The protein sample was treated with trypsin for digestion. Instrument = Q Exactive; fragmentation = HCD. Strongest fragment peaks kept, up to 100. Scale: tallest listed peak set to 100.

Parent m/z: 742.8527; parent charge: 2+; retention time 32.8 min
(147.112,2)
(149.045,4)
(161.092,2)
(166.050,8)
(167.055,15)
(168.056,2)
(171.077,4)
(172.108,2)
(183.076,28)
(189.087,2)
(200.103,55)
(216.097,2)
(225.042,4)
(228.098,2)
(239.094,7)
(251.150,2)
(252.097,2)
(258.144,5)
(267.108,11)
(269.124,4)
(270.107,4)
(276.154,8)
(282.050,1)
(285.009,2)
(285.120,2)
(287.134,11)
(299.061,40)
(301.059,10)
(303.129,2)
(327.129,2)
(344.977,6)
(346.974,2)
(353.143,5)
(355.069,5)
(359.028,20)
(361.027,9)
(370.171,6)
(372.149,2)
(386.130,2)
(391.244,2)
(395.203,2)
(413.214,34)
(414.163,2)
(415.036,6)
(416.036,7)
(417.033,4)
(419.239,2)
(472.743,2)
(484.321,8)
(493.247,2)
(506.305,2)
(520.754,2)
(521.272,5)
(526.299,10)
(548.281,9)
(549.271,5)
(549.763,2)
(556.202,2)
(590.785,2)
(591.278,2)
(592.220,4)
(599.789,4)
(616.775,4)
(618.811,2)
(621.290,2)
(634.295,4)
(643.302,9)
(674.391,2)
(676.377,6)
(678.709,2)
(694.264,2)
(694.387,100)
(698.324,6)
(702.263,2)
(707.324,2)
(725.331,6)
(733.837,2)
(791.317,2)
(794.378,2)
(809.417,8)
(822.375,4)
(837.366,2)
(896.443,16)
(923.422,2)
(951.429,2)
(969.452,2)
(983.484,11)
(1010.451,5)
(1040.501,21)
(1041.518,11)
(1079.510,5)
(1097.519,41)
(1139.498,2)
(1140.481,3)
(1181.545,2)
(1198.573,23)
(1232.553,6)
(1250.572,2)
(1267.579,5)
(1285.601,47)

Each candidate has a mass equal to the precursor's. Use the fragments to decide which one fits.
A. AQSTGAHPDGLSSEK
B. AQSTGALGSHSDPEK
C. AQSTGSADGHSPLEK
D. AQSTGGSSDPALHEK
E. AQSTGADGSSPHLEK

D. b and y ions matched to peaks: 14 for A, 14 for B, 13 for C, 20 for D and 15 for E.

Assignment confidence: 99%
Assignments: y1 (147.112), y2 (276.154), y3 (413.214), y4 (526.299), y6 (694.387), y7 (809.417), y8 (896.443), y9 (983.484), y10 (1040.501), y10++ (520.754), y11 (1097.519), y11++ (549.271), y12 (1198.573), y12++ (599.789), y13 (1285.601), y13++ (643.302), y14++ (707.324), b2 (200.103), b3 (287.134), b9 (791.317), y2-H2O (258.144), y3-H2O (395.203), y6-H2O (676.377), y11-H2O (1079.510), y12-NH3 (1181.545), y12-H2O++ (590.785), y12-NH3++ (591.278), y13-H2O (1267.579), y13-H2O++ (634.295), y14-H2O++ (698.324), b2-NH3 (183.076), b3-H2O (269.124), b3-NH3 (270.107), b4-H2O (370.171), a2 (172.108), parent-H2O++ (733.837), int(ST-CO) (161.092), int(ST-H2O) (171.077), int(ST) (189.087), int(QS) (216.097), int(LH) (251.150), int(HE) (267.108), int(STGG) (303.129), int(PALH) (419.239), int(PALHE) (548.281)